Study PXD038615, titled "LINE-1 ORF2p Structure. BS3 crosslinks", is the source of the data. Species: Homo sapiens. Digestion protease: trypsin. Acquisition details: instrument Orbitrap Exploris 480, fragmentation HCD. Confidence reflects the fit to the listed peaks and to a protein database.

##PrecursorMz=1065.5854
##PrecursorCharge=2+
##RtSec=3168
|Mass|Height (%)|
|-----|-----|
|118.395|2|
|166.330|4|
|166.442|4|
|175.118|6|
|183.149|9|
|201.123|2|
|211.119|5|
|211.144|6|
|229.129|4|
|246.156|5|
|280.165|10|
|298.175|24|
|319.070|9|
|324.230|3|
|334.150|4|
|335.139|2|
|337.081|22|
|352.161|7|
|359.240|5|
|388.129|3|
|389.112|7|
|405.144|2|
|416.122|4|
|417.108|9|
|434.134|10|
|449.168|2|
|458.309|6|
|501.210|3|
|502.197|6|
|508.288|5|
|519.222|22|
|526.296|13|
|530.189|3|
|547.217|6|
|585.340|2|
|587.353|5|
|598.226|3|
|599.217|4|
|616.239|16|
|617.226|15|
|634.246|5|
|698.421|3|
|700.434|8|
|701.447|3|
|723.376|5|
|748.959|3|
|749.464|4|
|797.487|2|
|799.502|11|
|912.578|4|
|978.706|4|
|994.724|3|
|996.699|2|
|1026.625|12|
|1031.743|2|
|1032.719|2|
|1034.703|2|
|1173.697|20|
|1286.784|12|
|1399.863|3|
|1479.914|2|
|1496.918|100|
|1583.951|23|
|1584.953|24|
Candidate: QGC(+47.98)PLSPLLFNIVLEVLAR, highly likely, 85%
Bonds covered: 16 of 18 | Protein's organism: Homo sapiens | Residues the ladder does not order: Q1-C3
Interpreted peaks: [(175.12, "y1"), (183.15, "int(PL-CO)"), (201.12, "int(LS)"), (211.14, "int(PL)"), (229.13, "y2-NH3"), (246.16, "y2"), (280.17, "int(PLS-H2O)"), (298.18, "int(PLS)"), (319.07, "b3-H2O"), (324.23, "int(PLL)"), (337.08, "b3"), (359.24, "y3"), (416.12, "b4-H2O"), (417.11, "b4-NH3"), (434.13, "b4"), (449.17, "int(C(+47.98)PLS)"), (458.31, "y4"), (519.22, "a5"), (530.19, "b5-NH3"), (547.22, "b5"), (585.34, "int(PLLFN)"), (587.35, "y5"), (616.24, "b6-H2O"), (617.23, "b6-NH3"), (634.25, "b6"), (698.42, "int(PLLFNI)"), (700.43, "y6"), (748.96, "y13++"), (749.46, "y13++ iso1"), (799.50, "y7"), (912.58, "y8"), (1026.63, "y9"), (1173.70, "y10"), (1286.78, "y11"), (1399.86, "y12"), (1496.92, "y13"), (1583.95, "y14"), (1584.95, "y14 iso1")]